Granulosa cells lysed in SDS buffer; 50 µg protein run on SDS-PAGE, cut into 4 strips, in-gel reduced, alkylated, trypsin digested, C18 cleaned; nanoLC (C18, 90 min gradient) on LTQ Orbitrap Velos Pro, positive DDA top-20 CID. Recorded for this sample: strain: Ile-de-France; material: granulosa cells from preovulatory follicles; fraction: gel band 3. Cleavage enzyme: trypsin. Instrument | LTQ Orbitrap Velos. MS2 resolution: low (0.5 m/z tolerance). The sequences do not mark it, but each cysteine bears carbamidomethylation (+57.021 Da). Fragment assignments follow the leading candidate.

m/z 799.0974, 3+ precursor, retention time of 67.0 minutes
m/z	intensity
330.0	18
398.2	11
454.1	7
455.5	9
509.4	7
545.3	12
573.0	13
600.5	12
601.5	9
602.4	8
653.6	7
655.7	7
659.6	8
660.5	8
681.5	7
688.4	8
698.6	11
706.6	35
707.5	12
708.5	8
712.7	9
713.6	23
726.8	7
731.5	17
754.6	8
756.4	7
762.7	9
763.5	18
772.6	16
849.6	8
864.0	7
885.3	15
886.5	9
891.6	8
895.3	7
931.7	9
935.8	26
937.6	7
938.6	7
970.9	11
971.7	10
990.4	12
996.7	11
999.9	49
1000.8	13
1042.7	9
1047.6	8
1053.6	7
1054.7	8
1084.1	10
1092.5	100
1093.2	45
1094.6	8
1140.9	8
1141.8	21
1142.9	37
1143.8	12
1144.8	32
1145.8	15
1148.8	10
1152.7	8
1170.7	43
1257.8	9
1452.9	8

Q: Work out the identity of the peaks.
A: b4 (398.2), b5 (455.5), b6-NH3 (509.4), y5 (545.3), y11(2+) (573.0), b8-NH3 (681.5), b8 (698.6), y7-H2O (713.6), y7 (731.5), y16(2+) (849.6), y17(2+) (885.3), y18(2+) (935.8), y20(2+) (999.9), y10 (1047.6), y21-H2O(2+) (1054.7), y22(2+) (1092.5), y23(2+) (1141.8), y11 (1144.8), y11+i (1145.8), y12 (1257.8)

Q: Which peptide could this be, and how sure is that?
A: LVGQGATAVLLDLPNSDGEAQAKK (99%)

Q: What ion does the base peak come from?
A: The ion observed at m/z 1092.5 is y22(2+). It represents the last 22 residues (GQGATAVLLDLPNSDGEAQAKK), charge 2+.

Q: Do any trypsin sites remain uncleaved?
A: The count is 1, after K23.